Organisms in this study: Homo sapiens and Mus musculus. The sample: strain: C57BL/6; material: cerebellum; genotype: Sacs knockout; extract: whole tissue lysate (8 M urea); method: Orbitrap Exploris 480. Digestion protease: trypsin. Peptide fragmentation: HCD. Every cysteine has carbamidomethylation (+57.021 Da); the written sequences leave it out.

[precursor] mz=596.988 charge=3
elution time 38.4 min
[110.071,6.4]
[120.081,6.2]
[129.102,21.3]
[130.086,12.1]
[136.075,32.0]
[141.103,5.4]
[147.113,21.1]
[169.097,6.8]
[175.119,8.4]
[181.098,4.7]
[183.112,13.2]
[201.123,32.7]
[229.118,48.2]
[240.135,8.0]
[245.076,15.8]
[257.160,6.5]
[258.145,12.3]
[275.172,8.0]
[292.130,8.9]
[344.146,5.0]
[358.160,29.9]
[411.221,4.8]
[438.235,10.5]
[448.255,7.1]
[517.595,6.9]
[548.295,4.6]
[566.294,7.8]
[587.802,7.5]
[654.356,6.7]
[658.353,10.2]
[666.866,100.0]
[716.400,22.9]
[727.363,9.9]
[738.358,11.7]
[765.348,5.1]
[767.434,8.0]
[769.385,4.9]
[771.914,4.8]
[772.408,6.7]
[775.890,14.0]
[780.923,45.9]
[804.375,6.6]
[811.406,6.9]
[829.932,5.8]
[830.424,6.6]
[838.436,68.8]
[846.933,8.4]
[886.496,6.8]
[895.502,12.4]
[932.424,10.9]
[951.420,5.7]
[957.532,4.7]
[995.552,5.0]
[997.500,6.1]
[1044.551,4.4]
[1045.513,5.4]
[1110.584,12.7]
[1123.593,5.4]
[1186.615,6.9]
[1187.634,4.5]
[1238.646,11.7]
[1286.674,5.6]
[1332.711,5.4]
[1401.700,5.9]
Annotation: 147.113 y1 | 275.172 y2 | 438.235 y3 | 566.294 y4 | 666.866 y11++ | 716.400 y12++ | 780.923 y13++ | 838.436 y14++ | 229.118 b2 | 358.160 b3 | 997.500 b9 | 1110.584 b10 | 129.102 y1-H2O | 130.086 y1-NH3 | 257.160 y2-H2O | 258.145 y2-NH3 | 658.353 y11-NH3++ | 771.914 y13-H2O++ | 772.408 y13-NH3++ | 829.932 y14-NH3++ | 201.123 a2 | 245.076 int. DE | 292.130 int. QY | 344.146 int. DEV | 654.356 int. PSRAEL | 136.075 imm(Y)
Top candidate: IDEVPSRAELIQYQK
Estimated probability: 0.99
Lower-ranked matches: none in contention
PTMs: none; Chemical formula: C79H129N21O26; Bond coverage: 10 of 14; Stretches of unproven order: P5-E9